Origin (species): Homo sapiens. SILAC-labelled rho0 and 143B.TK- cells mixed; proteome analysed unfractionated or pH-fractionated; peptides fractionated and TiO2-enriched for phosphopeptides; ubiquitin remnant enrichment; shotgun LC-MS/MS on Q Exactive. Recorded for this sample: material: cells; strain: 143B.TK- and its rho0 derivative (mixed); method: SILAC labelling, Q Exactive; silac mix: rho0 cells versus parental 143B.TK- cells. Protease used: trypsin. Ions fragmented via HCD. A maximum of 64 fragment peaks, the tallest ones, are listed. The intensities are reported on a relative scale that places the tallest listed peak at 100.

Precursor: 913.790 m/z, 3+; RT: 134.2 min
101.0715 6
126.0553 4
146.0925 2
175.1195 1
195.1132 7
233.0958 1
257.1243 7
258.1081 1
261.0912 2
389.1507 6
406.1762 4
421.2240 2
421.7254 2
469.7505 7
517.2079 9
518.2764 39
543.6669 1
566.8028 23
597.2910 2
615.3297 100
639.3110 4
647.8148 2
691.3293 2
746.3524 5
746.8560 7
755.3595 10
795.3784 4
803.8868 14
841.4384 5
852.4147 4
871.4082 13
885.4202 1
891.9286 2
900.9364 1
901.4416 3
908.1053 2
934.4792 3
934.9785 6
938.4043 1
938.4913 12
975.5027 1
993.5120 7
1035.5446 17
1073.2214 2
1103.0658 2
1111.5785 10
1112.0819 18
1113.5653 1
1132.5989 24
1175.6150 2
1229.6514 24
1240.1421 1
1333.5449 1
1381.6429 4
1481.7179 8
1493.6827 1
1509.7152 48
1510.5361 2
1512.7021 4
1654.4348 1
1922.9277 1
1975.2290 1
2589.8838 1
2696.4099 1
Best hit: MEQQPTRPPQTSQPPPPPPPMPFR with an M+1 precursor (high, 90%)
Chemical formula: C122H188N34O34S2 | Protein's organism: Homo sapiens | Observed mass: 2738.348 Da (M+1 peak)
Labelled peaks: 615.3297 y11++; 1509.7152 b13; 518.2764 y9++; 1132.5989 y10; 1229.6514 y11; 566.8028 y10++; 1112.0819 y20++ M+1; 1035.5446 y9; 803.8868 b14++; 871.4082 b7; 938.4913 y8; 755.3595 b13++; 1111.5785 y20++; 517.2079 b4; 1481.7179 a13; 469.7505 y8++; 746.8560 b13-H2O++ M+1; 257.1243 int(QQ); 195.1132 int(PP); 934.9785 y17++ M+1; 389.1507 b3; 101.0715 immonium Q; 841.4384 y7; 746.3524 b13-H2O++; 1381.6429 b12; 795.3784 b14-NH3++; 639.3110 int(PPQTSQ); 852.4147 b15++; 934.4792 y17++; 901.4416 b16++ M+1; 597.2910 b10++; 647.8148 b11++; 421.7254 y7++ M+1; 421.2240 y7++; 261.0912 b2; 891.9286 b16-H2O++; 1103.0658 y20-NH3++; 691.3293 b12++; 1175.6150 y21++; 900.9364 b16++; 175.1195 y1; 233.0958 a2; 258.1081 int(EQ)